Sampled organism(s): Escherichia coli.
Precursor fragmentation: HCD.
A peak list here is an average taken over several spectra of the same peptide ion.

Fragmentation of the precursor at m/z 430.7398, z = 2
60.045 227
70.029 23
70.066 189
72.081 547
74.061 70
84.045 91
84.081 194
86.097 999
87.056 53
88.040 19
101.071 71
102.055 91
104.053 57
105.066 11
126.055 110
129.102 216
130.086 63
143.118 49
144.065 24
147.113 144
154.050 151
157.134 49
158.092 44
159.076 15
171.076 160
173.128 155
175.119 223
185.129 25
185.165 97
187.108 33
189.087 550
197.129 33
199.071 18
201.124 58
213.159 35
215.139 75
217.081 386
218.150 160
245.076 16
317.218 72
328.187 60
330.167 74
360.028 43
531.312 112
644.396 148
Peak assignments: 60.045 is a1, 72.081 is imm. V, 84.045 is imm. E-H2O, 84.081 is imm. K-NH3, 86.097 is imm. L/I, 102.055 is imm. E, 129.102 is y1-H2O, 130.086 is y1-NH3, 147.113 is y1, 185.165 is LV-CO internal, 189.087 is a2, 199.071 is b2-H2O, 201.124 is y2-NH3, 213.159 is LV internal, 217.081 is b2, 218.150 is y2, 317.218 is y3, 328.187 is LVN[Deamidated] internal, 330.167 is b3, 531.312 is y5, 644.396 is y6
Sequences that fit:
* SELVN[Deamidated]VAK - confident
Modified residues: deamidation on N5; Elemental formula: C37H65N9O14; Monoisotopic mass: 859.4651 Da; Bonds covered: 5 of 7; Source protein: Trigger factor (tig, P0A850); Location: 30-37; Organism: Escherichia coli; Order taken from the database: S1-E2, V4-N5